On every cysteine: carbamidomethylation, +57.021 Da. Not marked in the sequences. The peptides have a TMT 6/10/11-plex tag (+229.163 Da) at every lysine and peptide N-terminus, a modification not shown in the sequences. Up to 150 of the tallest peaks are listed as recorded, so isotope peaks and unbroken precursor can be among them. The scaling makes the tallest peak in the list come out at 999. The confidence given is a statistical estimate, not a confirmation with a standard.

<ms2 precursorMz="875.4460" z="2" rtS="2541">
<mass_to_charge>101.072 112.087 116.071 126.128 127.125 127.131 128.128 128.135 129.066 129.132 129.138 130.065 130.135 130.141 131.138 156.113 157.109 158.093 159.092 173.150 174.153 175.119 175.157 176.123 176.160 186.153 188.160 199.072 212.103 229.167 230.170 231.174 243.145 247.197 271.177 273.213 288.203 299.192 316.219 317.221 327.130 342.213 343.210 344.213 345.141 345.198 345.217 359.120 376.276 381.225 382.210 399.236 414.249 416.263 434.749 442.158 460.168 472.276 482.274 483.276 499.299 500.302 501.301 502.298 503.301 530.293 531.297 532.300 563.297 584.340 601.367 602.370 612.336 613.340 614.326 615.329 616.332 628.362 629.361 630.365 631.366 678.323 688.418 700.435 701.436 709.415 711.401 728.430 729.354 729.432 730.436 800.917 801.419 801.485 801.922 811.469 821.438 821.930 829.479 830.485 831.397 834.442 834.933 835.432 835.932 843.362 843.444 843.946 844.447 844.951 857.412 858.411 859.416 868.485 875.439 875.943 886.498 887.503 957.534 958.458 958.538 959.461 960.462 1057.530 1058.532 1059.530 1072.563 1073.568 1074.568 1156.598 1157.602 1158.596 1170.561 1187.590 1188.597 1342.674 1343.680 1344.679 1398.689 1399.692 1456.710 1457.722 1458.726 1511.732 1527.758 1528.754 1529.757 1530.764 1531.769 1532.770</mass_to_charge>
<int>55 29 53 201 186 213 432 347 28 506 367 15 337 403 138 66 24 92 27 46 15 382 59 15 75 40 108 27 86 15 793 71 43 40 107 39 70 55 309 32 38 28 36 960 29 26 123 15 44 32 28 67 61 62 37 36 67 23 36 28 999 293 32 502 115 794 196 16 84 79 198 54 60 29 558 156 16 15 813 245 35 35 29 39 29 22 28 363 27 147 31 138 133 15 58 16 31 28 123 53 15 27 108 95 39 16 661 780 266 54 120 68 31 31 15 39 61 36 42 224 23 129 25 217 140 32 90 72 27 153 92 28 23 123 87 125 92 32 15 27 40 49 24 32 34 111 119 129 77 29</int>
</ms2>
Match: NWVVTGADDM(ox)QIR - 0.99
Molecular formula: C72[13C]4H121N20[15N]O24S | Calculated monoisotopic mass: 1748.8719 Da | Matched intensity: 85% | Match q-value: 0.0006 | Protein match: Coatomer subunit beta' (Copb2, O55029) | Position in protein: 70-82 | Taxon: Mus musculus | Measured neutral mass: 1748.877 Da | Order taken from the database: none
Peak annotations: imm Q (101.072); imm R-NH3 (112.087); tag reporter (126.128); tag reporter (127.125); tag reporter (127.131); tag reporter (128.128); tag reporter (128.135); int. GA (129.066); tag reporter (129.132); tag reporter (129.138); tag reporter (130.135); tag reporter (130.141); tag reporter (131.138); y1-H2O (157.109); y1-NH3 (158.093); imm W (159.092); y1 (175.119); y1 iso1 (176.123); whole tag (230.170); whole tag iso1 (231.174); y2-NH3 (271.177); y2 (288.203); a1 (316.219); a1 iso1 (317.221); b1 (344.213); int. TGAD (345.141); b1 iso1 (345.217); int. GADD (359.120); y3-NH3 (399.236); y3 (416.263); y4-CH4SO (499.299); y4-CH4SO iso1 (500.302); y4-CH4SO iso2 (501.301); a2 (502.298); a2 iso1 (503.301); b2 (530.293); b2 iso1 (531.297); b2 iso2 (532.300); y4 (563.297); a3 (601.367); a3 iso1 (602.370); b3-NH3 (612.336); b3-NH3 iso1 (613.340); y5-CH4SO (614.326); y5-CH4SO iso1 (615.329); y5-CH4SO iso2 (616.332); b3 (629.361); b3 iso1 (630.365); b3 iso2 (631.366); y5 (678.323); a4 (700.435); a4 iso1 (701.436); b4-NH3 (711.401); b4 (728.430); y6-CH4SO (729.354); b4 iso1 (729.432); b4 iso2 (730.436); a5 (801.485); b5-H2O (811.469); b5 (829.479); b5 iso1 (830.485); precursor-CH4SO++ (843.444); precursor-CH4SO++ iso1 (843.946); precursor-CH4SO++ iso2 (844.447); precursor-CH4SO++ iso3 (844.951); y8-CH4SO (857.412); y8-CH4SO iso1 (858.411); y8-CH4SO iso2 (859.416); b6-H2O (868.485); precursor++ (875.439); b6 (886.498); b6 iso1 (887.503); b7 (957.534); y9-CH4SO (958.458); b7 iso1 (958.538); y9-CH4SO iso1 (959.461); y9-CH4SO iso2 (960.462); y10-CH4SO (1057.530); y10-CH4SO iso1 (1058.532); y10-CH4SO iso2 (1059.530); b8 (1072.563); b8 iso1 (1073.568); b8 iso2 (1074.568); y11-CH4SO (1156.598); y11-CH4SO iso1 (1157.602); y11-CH4SO iso2 (1158.596); b9-NH3 (1170.561); b9 (1187.590); b9 iso1 (1188.597); y12-CH4SO (1342.674); y12-CH4SO iso1 (1343.680); y12-CH4SO iso2 (1344.679); b11-CH4SO (1398.689)

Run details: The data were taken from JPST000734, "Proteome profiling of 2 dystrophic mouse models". Species: Mus musculus. Recorded for this sample: strain: C57BL/6 background; material: tibialis anterior muscle; health: mixed: healthy and Duchenne muscular dystrophy models; multiplexed genotypes: wild type, mdx, mdx52 (3 mice each); fraction: IEF fraction 27. The peptides come from proteins digested with trypsin. The instrument was Q Exactive, and the fragmentation method was HCD.